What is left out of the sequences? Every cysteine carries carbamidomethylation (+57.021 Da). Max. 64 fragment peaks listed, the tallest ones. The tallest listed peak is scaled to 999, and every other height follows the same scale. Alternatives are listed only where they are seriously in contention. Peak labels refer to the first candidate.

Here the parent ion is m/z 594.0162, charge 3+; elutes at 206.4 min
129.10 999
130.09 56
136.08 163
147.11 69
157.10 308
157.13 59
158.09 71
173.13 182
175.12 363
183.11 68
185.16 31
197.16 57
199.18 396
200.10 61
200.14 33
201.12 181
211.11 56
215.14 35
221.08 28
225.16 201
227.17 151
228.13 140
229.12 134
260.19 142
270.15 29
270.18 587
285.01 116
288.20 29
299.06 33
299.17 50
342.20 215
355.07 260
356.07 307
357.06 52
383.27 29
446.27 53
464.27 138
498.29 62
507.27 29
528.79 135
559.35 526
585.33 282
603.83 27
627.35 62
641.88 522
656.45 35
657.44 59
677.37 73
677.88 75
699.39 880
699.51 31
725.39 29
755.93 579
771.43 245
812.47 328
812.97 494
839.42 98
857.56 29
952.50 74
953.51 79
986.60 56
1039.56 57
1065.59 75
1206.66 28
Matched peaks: 175.12 = y1 | 288.20 = y2 | 446.27 = y4 | 559.35 = y5 | 771.43 = y7 | 464.27 = y8++ | 528.79 = y9++ | 585.33 = y10++ | 641.88 = y11++ | 699.39 = y12++ | 755.93 = y13++ | 812.47 = y14++ | 157.10 = b2 | 270.18 = b3 | 383.27 = b4 | 498.29 = b5 | 158.09 = y1-NH3 | 1039.56 = y9-NH3 | 129.10 = a2 | 199.18 = internal LL-CO | 201.12 = internal LD-CO | 215.14 = internal TL | 227.17 = internal LL | 229.12 = internal LD | 342.20 = internal LLD | 812.97 = y14++ M+1
Hits:
  GVLLDLLERPDLGTLR (very strong, 99%)
PTMs: none; Formula: C79H138N22O24; Theoretical neutral mass: 1779.0254 Da; Mass error: +0.8 ppm; Matched intensity: 72%; Bond coverage: 12 of 15; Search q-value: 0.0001; Precursor neutral mass: 1779.027 Da; Order taken from the database: G1-V2, P10-D11, G13-T14

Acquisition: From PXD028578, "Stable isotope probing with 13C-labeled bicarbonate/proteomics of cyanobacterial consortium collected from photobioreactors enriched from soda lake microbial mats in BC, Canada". Sample details: organism: cyanobacterial consortium (Candidatus Phormidium alkaliphilum with heterotrophic bacteria); material: cell pellet; treatment: 13C-bicarbonate (2% 13C); setting: stirred photobioreactor, 16:8 h light:dark. enzyme=trypsin. Data were collected with HCD fragmentation on Q Exactive.